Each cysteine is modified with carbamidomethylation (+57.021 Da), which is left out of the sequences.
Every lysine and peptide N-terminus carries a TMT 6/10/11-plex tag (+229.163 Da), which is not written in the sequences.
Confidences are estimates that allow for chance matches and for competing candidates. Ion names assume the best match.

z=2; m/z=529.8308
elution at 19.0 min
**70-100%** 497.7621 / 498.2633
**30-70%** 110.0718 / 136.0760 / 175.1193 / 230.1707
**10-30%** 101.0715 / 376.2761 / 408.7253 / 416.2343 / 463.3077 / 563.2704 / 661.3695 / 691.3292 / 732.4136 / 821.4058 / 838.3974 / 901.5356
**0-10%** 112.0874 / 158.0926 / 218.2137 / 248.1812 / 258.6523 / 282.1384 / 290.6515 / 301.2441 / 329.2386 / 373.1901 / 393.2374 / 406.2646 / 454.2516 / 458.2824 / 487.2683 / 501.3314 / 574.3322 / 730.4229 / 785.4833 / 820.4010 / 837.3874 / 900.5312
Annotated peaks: y1 +R at 175.1193; y6 at 730.4229; b1 +V at 329.2386; b5 at 785.4833; y1-NH3 at 158.0926; a1 at 301.2441; Imm-Q at 101.0715; Imm-R-NH3 at 112.0874; cleaved tag at 230.1707
Putative peptide: VIQQSVR
Estimated probability: 90%
Lower-ranked matches: none close
Mods: only the fixed ones; Elemental formula: C43[13C]4H84N13[15N]O13; Precursor error: +2.2 ppm; Matched intensity: 22%; Cleavages seen: 3 of 6; Measured neutral mass: 1057.647 Da; Order taken from the database: I2-S5

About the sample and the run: Species: Rattus norvegicus. Conditions of this sample: material: adenohypophysis; multiplexed conditions: negative control and GnRH (gonadorelin) treated. For digestion, trypsin was used. Fragment spectra were generated by HCD and measured on Q Exactive HF.